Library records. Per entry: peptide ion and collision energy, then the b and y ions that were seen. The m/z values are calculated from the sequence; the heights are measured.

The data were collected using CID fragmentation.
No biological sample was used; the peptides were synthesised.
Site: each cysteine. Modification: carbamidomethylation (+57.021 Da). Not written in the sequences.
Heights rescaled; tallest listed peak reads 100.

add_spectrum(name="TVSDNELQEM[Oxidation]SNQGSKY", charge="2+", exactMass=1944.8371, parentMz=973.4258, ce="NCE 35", peak_list=[(873.37,100,"y15++"),(1059.44,71,"y9+"),(1187.50,63,"y10+"),(783.36,44,"y7+"),(1300.58,43,"y11+"),(930.40,35,"y8+"),(696.33,21,"y6+"),(454.23,21,"y4+"),(1492.62,17,"b13+"),(887.41,15,"b8+"),(1163.49,14,"b10+"),(582.29,11,"y5+"),(1429.63,10,"y12+"),(1016.45,10,"b9+"),(759.35,10,"b7+"),(1636.68,9,"b15+"),(646.27,8,"b6+"),(1543.67,8,"y13+"),(882.89,8,"b16++"),(1364.56,7,"b12+"),(310.18,6,"y2+"),(772.34,6,"y13++"),(1250.52,5,"b11+"),(1745.73,5,"y15+"),(1549.64,5,"b14+"),(397.21,4,"y3+"),(829.85,4,"y14++"),(922.90,3,"y16++"),(1658.70,2,"y14+"),(715.32,2,"y12++"),(403.18,2,"b4+"),(517.23,2,"b5+"),(650.80,2,"y11++"),(594.25,1,"y10++"),(530.22,1,"y9++"),(288.16,1,"b3+")])

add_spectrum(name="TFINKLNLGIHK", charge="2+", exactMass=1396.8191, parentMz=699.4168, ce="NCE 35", peak_list=[(794.49,100,"y7+"),(681.40,93,"y6+"),(575.36,83,"y10++"),(1036.63,57,"y9+"),(1114.66,49,"b10+"),(922.58,35,"y8+"),(626.36,35,"b11++"),(249.12,30,"b2+"),(454.28,28,"y4+"),(567.36,28,"y5+"),(518.82,25,"y9++"),(944.56,25,"b8+"),(717.43,24,"b6+"),(1149.71,21,"y10+"),(284.17,20,"y2+"),(1251.72,15,"b11+"),(604.35,14,"b5+"),(831.47,12,"b7+"),(648.89,11,"y11++"),(476.25,10,"b4+"),(1001.58,10,"b9+"),(362.21,9,"b3+"),(557.83,7,"b10++"),(397.26,5,"y3+"),(461.80,5,"y8++"),(501.29,3,"b9++"),(341.21,2,"y6++"),(359.22,1,"b6++"),(1296.78,1,"y11+"),(416.24,1,"b7++")])

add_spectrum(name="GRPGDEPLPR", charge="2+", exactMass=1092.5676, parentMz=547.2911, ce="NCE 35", peak_list=[(483.23,100,"b5+"),(611.35,62,"y5+"),(482.31,60,"y4+"),(612.27,49,"b6+"),(880.45,31,"y8+"),(440.73,17,"y8++"),(822.41,14,"b8+"),(214.13,8,"b2+"),(175.12,4,"y1+"),(919.46,4,"b9+"),(272.17,3,"y2+"),(518.78,3,"y9++"),(385.26,2,"y3+"),(726.38,2,"y6+"),(460.24,2,"b9++"),(306.18,2,"y5++"),(709.33,2,"b7+"),(368.20,2,"b4+"),(783.40,1,"y7+"),(355.17,1,"b7++"),(311.18,1,"b3+"),(392.20,1,"y7++"),(242.12,1,"b5++"),(1036.55,1,"y9+")])

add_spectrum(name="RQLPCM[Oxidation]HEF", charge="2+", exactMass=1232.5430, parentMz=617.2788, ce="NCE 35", peak_list=[(534.74,100,"b8++"),(470.22,28,"b7++"),(398.25,27,"b3+"),(836.31,20,"y6+"),(802.37,13,"b6+"),(370.13,11,"y5++"),(939.43,9,"b7+"),(432.19,6,"y3+"),(655.33,4,"b5+"),(285.17,4,"b2+"),(579.22,2,"y4+"),(739.25,2,"y5+"),(949.39,2,"y7+"),(495.30,2,"b4+"),(295.13,1,"y2+"),(401.69,1,"b6++"),(1077.45,1,"y8+"),(248.16,1,"b4++"),(418.66,1,"y6++"),(328.17,1,"b5++"),(1068.47,1,"b8+")])

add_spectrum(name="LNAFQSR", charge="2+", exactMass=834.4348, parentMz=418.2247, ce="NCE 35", peak_list=[(608.32,100,"y5+"),(228.13,46,"b2+"),(390.21,39,"y3+"),(537.28,38,"y4+"),(299.17,22,"b3+"),(722.36,12,"y6+"),(262.15,11,"y2+"),(361.68,5,"y6++"),(446.24,5,"b4+"),(574.30,3,"b5+"),(304.66,3,"y5++"),(175.12,2,"y1+"),(661.33,1,"b6+"),(269.14,1,"y4++")])

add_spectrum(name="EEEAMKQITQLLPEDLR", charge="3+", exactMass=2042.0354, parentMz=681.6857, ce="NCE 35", peak_list=[(629.33,100,"y5+"),(707.87,40,"b12++"),(651.32,32,"b11++"),(663.37,25,"y11++"),(594.78,17,"b10++"),(742.41,9,"y6+"),(590.21,5,"b5+"),(315.17,4,"y5++"),(855.49,4,"y7+"),(892.98,3,"y15++"),(959.45,3,"b8+"),(599.35,2,"y10++"),(542.80,2,"y9++"),(371.71,2,"y6++"),(828.46,2,"y14++"),(532.27,2,"y4+"),(718.31,2,"b6+"),(727.42,2,"y12++"),(1414.72,2,"b12+"),(983.55,1,"y8+"),(1301.64,1,"b11+"),(957.50,1,"y16++"),(1188.56,1,"b10+"),(934.97,1,"b16++"),(388.14,1,"b3+"),(756.39,1,"b13++"),(428.25,1,"y7++"),(820.91,1,"b14++"),(459.17,1,"b4+"),(846.37,1,"b7+"),(403.23,1,"y3+"),(1197.68,1,"y10+"),(1060.50,1,"b9+"),(288.20,1,"y2+"),(492.28,1,"y8++"),(1084.60,1,"y9+"),(480.23,1,"b8++"),(259.09,1,"b2+")])

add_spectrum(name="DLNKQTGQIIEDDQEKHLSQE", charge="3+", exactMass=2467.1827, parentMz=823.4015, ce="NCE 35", peak_list=[(1053.53,100,"b18++"),(1097.04,51,"b19++"),(999.47,50,"y17++"),(935.44,48,"y16++"),(884.92,45,"y15++"),(885.44,45,"b8+"),(741.39,31,"y6+"),(1063.52,31,"y18++"),(998.49,30,"y8+"),(998.53,30,"b9+"),(1357.59,17,"y11+"),(613.29,16,"y5+"),(557.26,16,"y9++"),(1111.61,15,"b10+"),(735.84,14,"y12++"),(735.86,14,"b13++"),(1120.54,14,"y19++"),(614.78,13,"y10++"),(599.31,13,"b5+"),(499.75,13,"y8++"),(499.77,13,"b9++"),(1113.52,12,"y9+"),(1470.67,12,"y12+"),(1470.71,12,"b13+"),(792.38,12,"y13++"),(679.30,11,"y11++"),(1228.54,11,"y10+"),(363.15,11,"y3+"),(870.43,10,"y7+"),(700.36,10,"b6+"),(1355.68,9,"b12+"),(996.98,8,"b17++"),(471.26,7,"b4+"),(1240.65,7,"b11+"),(476.24,6,"y4+"),(757.38,6,"b7+"),(864.41,5,"b15++"),(856.41,5,"y14++"),(556.31,4,"b10++"),(276.12,4,"y2+"),(928.46,4,"b16++"),(343.16,4,"b3+"),(443.22,3,"b8++"),(371.20,3,"y6++"),(799.89,3,"b14++"),(678.34,1,"b12++"),(1583.75,1,"y13+"),(1161.07,1,"b20++"),(379.20,1,"b7++"),(1727.81,1,"b15+"),(1711.81,1,"y14+"),(1598.77,1,"b14+"),(1855.90,1,"b16+"),(300.16,1,"b5++")])

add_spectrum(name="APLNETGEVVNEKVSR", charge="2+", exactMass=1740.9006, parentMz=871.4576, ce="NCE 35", peak_list=[(1116.60,100,"y10+"),(730.87,98,"y13++"),(831.47,95,"y7+"),(732.40,91,"y6+"),(1217.65,86,"y11+"),(930.54,84,"y8+"),(787.41,75,"y14++"),(835.94,59,"y15++"),(1346.69,41,"y12+"),(489.31,41,"y4+"),(1059.58,31,"y9+"),(525.27,30,"b5+"),(618.36,30,"y5+"),(1010.52,28,"b10+"),(812.38,27,"b8+"),(1460.73,25,"y13+"),(1480.76,21,"b14+"),(361.22,21,"y3+"),(626.31,18,"b6+"),(609.33,18,"y11++"),(262.15,17,"y2+"),(911.45,15,"b9+"),(1573.82,14,"y14+"),(1253.60,12,"b12+"),(396.22,11,"b4+"),(740.89,10,"b14++"),(1381.70,10,"b13+"),(1567.80,9,"b15+"),(784.40,8,"b15++"),(683.34,8,"b7+"),(673.85,7,"y12++"),(1124.56,7,"b11+"),(282.18,3,"b3+"),(1670.87,1,"y15+"),(530.29,1,"y9++"),(691.35,1,"b13++")])

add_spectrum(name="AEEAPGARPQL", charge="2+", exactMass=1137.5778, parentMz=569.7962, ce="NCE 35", peak_list=[(738.43,100,"y7+"),(401.17,39,"b4+"),(201.09,18,"b2+"),(369.72,12,"y7++"),(513.31,11,"y4+"),(782.38,11,"b8+"),(357.21,10,"y3+"),(504.25,9,"b10++"),(809.46,9,"y8+"),(330.13,9,"b3+"),(626.28,7,"b7+"),(469.76,6,"y9++"),(938.51,5,"y9+"),(641.37,4,"y6+"),(405.24,3,"y8++"),(498.22,2,"b5+"),(584.35,1,"y5+"),(555.24,1,"b6+"),(534.28,1,"y10++"),(260.16,1,"y2+"),(879.43,1,"b9+"),(440.22,1,"b9++"),(391.69,1,"b8++")])

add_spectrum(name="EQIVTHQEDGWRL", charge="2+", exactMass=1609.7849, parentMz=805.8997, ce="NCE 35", peak_list=[(1141.54,100,"y9+"),(531.30,94,"y4+"),(1040.49,66,"y8+"),(903.43,55,"y7+"),(740.35,52,"b12++"),(1080.50,46,"b9+"),(677.35,40,"y11++"),(1240.61,39,"y10+"),(775.37,30,"y6+"),(620.81,25,"y10++"),(741.38,23,"y12++"),(646.33,23,"y5+"),(571.27,22,"y9++"),(571.31,22,"b5+"),(520.75,14,"y8++"),(708.37,13,"b6+"),(965.47,12,"b8+"),(1353.69,10,"y11+"),(371.19,10,"b3+"),(836.43,9,"b7+"),(288.20,8,"y2+"),(662.30,7,"b11++"),(452.22,7,"y7++"),(1323.60,7,"b11+"),(258.11,6,"b2+"),(470.26,5,"b4+"),(474.28,4,"y3+"),(1137.52,2,"b10+"),(569.26,1,"b10++"),(483.24,1,"b8++"),(388.19,1,"y6++"),(1481.75,1,"y12+"),(1479.70,1,"b12+")])

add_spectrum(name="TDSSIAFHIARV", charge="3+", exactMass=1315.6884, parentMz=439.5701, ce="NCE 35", peak_list=[(217.08,100,"b2+"),(463.78,75,"y8++"),(407.24,69,"y7++"),(507.30,56,"y9++"),(608.33,45,"y11++"),(371.72,21,"y6++"),(458.31,16,"y4+"),(345.22,15,"y3+"),(298.19,12,"y5++"),(600.31,12,"b11++"),(595.37,8,"y5+"),(173.12,8,"y3++"),(304.11,7,"b3+"),(742.44,5,"y6+"),(813.47,4,"y7+"),(391.15,4,"b4+"),(430.20,3,"b8++"),(274.19,3,"y2+"),(504.23,2,"b5+"),(575.27,2,"b6+"),(722.34,1,"b7+"),(859.39,1,"b8+"),(926.56,1,"y8+"),(229.66,1,"y4++"),(522.26,1,"b10++")])

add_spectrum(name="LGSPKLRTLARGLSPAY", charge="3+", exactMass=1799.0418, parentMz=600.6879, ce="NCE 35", peak_list=[(809.99,100,"b16++"),(771.96,43,"y14++"),(843.99,18,"y16++"),(725.95,12,"b14++"),(815.48,10,"y15++"),(682.43,7,"b13++"),(182.08,6,"y1+"),(350.17,4,"y3+"),(483.81,3,"b9++"),(834.45,3,"y8+"),(723.43,2,"y13++"),(659.39,1,"y12++"),(774.47,1,"b15++"),(437.20,1,"y4+"),(376.74,1,"b7++"),(258.14,1,"b3+"),(763.41,1,"y7+"),(474.27,1,"y9++"),(1048.58,1,"y10+"),(253.12,1,"y2+"),(625.89,1,"b12++"),(355.20,1,"b4+"),(752.48,1,"b7+"),(947.53,1,"y9+"),(171.11,1,"b2+"),(853.53,1,"b8+"),(596.38,1,"b6+"),(602.84,1,"y11++"),(298.69,1,"b6++"),(550.29,1,"y5+"),(597.38,1,"b11++"),(1037.65,1,"b10+"),(966.61,1,"b9+"),(382.21,1,"y7++"),(242.15,1,"b5++"),(607.31,1,"y6+")])

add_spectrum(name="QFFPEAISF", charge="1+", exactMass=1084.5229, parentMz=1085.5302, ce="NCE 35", peak_list=[(833.42,100,"b7+"),(663.33,83,"y6+"),(810.40,43,"y7+"),(920.45,32,"b8+"),(720.34,25,"b6+"),(423.20,4,"b3+"),(649.30,4,"b5+"),(957.47,1,"y8+"),(437.24,1,"y4+"),(366.20,1,"y3+"),(520.26,1,"b4+"),(566.28,1,"y5+")])